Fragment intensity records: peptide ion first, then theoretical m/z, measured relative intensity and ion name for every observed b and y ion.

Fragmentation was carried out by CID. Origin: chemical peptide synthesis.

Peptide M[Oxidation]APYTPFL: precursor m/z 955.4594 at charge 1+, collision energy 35
279.170,1 y2
316.133,1 b3
376.223,20 y3
477.271,12 y4
479.196,4 b4
580.244,75 b5
640.334,1 y5
677.296,2 b6
737.387,100 y6
808.424,1 y7
824.365,21 b7

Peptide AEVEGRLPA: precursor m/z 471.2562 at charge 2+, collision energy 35
187.108,30 y2
201.087,46 b2
257.161,1 y5(2+)
300.155,28 b3
300.192,28 y3
321.664,1 b6(2+)
321.682,1 y6(2+)
371.216,100 y7(2+)
378.206,1 b7(2+)
426.732,20 b8(2+)
429.198,20 b4
456.293,3 y4
486.219,1 b5
513.314,50 y5
642.321,75 b6
642.357,75 y6
741.425,63 y7
755.405,51 b7
852.457,1 b8
870.468,1 y8

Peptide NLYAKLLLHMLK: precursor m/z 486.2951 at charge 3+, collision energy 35
147.113,1 y1
228.134,6 b2
260.197,4 y2
264.652,1 y4(2+)
321.194,2 y5(2+)
352.211,1 b6(2+)
377.736,2 y6(2+)
391.198,7 b3
391.237,7 y3
408.753,2 b7(2+)
434.278,3 y7(2+)
462.235,5 b4
498.325,2 y8(2+)
528.296,4 y4
533.824,16 b9(2+)
533.844,16 y9(2+)
590.330,1 b5
599.344,3 b10(2+)
615.376,100 y10(2+)
641.380,6 y5
671.918,7 y11(2+)
703.414,2 b6
754.464,2 y6
816.498,2 b7
867.548,1 y7
929.582,1 b8
995.643,1 y8
1066.641,1 b9
1066.681,1 y9
1197.681,1 b10

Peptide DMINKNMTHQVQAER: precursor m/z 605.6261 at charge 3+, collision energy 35
175.119,6 y1
188.103,1 y3(2+)
247.075,13 b2
252.132,1 y4(2+)
304.162,3 y2
360.159,6 b3
375.199,8 y3
424.194,1 b7(2+)
434.225,20 y7(2+)
474.202,6 b4
503.257,27 y4
543.247,17 b9(2+)
550.269,13 y9(2+)
602.297,1 b5
602.326,1 y5
607.276,1 b10(2+)
607.291,1 y10(2+)
656.810,6 b11(2+)
671.338,26 y11(2+)
716.340,5 b6
720.840,12 b12(2+)
728.360,100 y12(2+)
730.384,46 y6
756.358,4 b13(2+)
784.902,67 y13(2+)
820.880,8 b14(2+)
847.380,4 b7
850.422,2 y14(2+)
867.443,12 y7
948.428,7 b8
968.491,4 y8
1085.487,3 b9
1099.531,3 y9
1213.545,3 b10
1213.574,3 y10
1312.614,1 b11
1440.672,1 b12

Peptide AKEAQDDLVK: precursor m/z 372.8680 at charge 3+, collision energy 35
147.113,24 y1
165.095,1 b3(2+)
180.136,3 y3(2+)
200.139,13 b2
237.650,2 y4(2+)
246.181,23 y2
264.642,28 b5(2+)
295.163,100 y5(2+)
322.156,15 b6(2+)
329.182,10 b3
359.193,43 y6(2+)
359.265,43 y3
379.669,3 b7(2+)
394.711,3 y7(2+)
400.219,11 b4
436.211,20 b8(2+)
474.292,28 y4
523.280,24 y9(2+)
528.278,4 b5
589.319,46 y5
643.305,2 b6
717.378,1 y6
758.332,4 b7
788.415,1 y7
871.416,1 b8

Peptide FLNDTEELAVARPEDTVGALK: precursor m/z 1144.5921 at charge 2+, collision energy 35
331.234,1 y3
375.203,1 b3
388.255,15 y4
487.324,5 y5
490.230,5 b4
543.301,1 y10(2+)
588.372,63 y6
591.277,3 b5
628.354,1 y12(2+)
663.872,1 y13(2+)
680.349,1 b12(2+)
703.398,19 y7
720.320,8 b6
720.414,8 y14(2+)
784.936,15 y15(2+)
793.396,1 b14(2+)
832.441,8 y8
849.362,12 b7
849.457,12 y16(2+)
901.434,7 b16(2+)
929.494,60 y9
950.968,3 b17(2+)
962.447,9 b8
1014.997,44 b19(2+)
1033.484,13 b9
1071.058,4 y20(2+)
1085.595,39 y10
1132.552,6 b10
1156.632,53 y11
1203.589,4 b11
1255.700,52 y12
1326.738,57 y13
1359.690,83 b12
1439.822,35 y14
1456.743,2 b13
1568.864,20 y15
1585.786,25 b14
1697.907,9 y16
1700.813,100 b15
1798.954,5 y17
1801.860,9 b16
1900.929,25 b17
1913.981,2 y18
1957.950,9 b18

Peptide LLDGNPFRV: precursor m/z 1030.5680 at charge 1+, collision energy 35
342.202,1 b3
399.224,1 b4
421.256,1 y3
513.267,1 b5
518.309,4 y4
610.320,1 b6
632.352,1 y5
689.373,100 y6
757.388,1 b7
804.400,3 y7
913.489,8 b8
917.484,1 y8

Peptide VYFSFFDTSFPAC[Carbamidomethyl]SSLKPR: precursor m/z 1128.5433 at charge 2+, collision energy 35
400.267,11 y3
410.207,2 b3
497.239,5 b4
513.351,6 y4
600.383,15 y5
625.322,1 y11(2+)
644.308,9 b5
675.845,2 y12(2+)
687.415,27 y6
733.359,4 y13(2+)
791.376,10 b6
806.893,21 y14(2+)
847.445,2 y7
880.427,19 y15(2+)
906.403,7 b7
918.483,1 y8
923.943,55 y16(2+)
992.961,1 b17(2+)
1007.451,11 b8
1015.535,14 y9
1041.488,3 b18(2+)
1094.483,3 b9
1162.604,3 y10
1241.551,8 b10
1338.604,1 b11
1350.683,4 y12
1409.641,2 b12
1465.710,100 y13
1569.672,3 b13
1612.779,72 y14
1656.704,2 b14
1743.736,3 b15
1759.847,15 y15
1846.879,11 y16
1856.820,5 b16
1984.915,9 b17
1993.948,4 y17

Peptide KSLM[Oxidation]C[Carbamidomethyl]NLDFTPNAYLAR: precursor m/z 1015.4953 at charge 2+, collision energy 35
359.240,5 y3
453.246,1 y8(2+)
476.254,2 b4
489.723,1 b8(2+)
522.303,10 y4
526.780,1 y9(2+)
563.257,1 b9(2+)
584.293,1 y10(2+)
593.341,6 y5
636.284,2 b5
640.835,1 y11(2+)
662.307,1 b11(2+)
697.857,1 y12(2+)
707.383,4 y6
719.329,1 b12(2+)
750.327,3 b6
754.847,1 b13(2+)
804.436,93 y7
836.379,1 b14(2+)
851.390,4 y14(2+)
863.411,10 b7
892.921,2 b15(2+)
905.484,49 y8
907.932,6 y15(2+)
928.440,2 b16(2+)
951.448,32 y16(2+)
978.438,50 b8
1052.552,100 y9
1125.507,11 b9
1167.579,52 y10
1226.554,20 b10
1280.663,15 y11
1323.607,1 b11
1394.706,13 y12
1437.650,2 b12
1508.687,4 b13
1554.737,12 y13
1671.750,4 b14
1701.772,5 y14
1784.835,2 b15
1814.856,1 y15
1855.872,5 b16
1901.888,3 y16

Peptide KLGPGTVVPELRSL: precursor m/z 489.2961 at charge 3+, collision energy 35
188.121,1 y3(2+)
219.134,1 y2
227.145,1 b5(2+)
242.186,1 b2
277.668,1 b6(2+)
299.208,1 b3
309.184,1 y5(2+)
327.203,6 b7(2+)
357.711,100 y6(2+)
375.235,2 y3
376.737,24 b8(2+)
396.261,1 b4
407.245,7 y7(2+)
425.263,2 b9(2+)
453.282,1 b5
456.779,1 y8(2+)
489.785,1 b10(2+)
507.303,1 y9(2+)
546.327,1 b11(2+)
554.330,1 b6
584.340,1 y11(2+)
612.851,1 y12(2+)
617.362,2 y5
624.377,10 b12(2+)
653.398,10 b7
667.893,4 b13(2+)
669.393,1 y13(2+)
714.414,43 y6
752.466,31 b8
813.483,1 y7
849.519,1 b9
912.551,1 y8
978.562,1 b10

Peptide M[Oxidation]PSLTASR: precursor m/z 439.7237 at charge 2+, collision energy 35
175.119,9 y1
245.095,54 b2
262.151,40 y2
274.164,2 y5(2+)
332.127,12 b3
333.188,79 y3
366.206,12 y7(2+)
434.236,79 y4
445.212,2 b4
546.259,9 b5
547.320,38 y5
617.296,18 b6
634.352,100 y6
704.328,5 b7
731.405,39 y7

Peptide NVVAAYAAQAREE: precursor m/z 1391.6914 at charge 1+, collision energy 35
433.204,3 y3
455.261,3 b5
504.241,6 y4
618.325,8 b6
632.300,7 y5
689.362,10 b7
703.337,11 y6
760.399,12 b8
774.374,16 y7
888.457,7 b9
937.437,13 y8
959.495,15 b10
1008.474,17 y9
1079.512,14 y10
1115.596,72 b11
1178.580,12 y11
1244.638,100 b12
1277.648,12 y12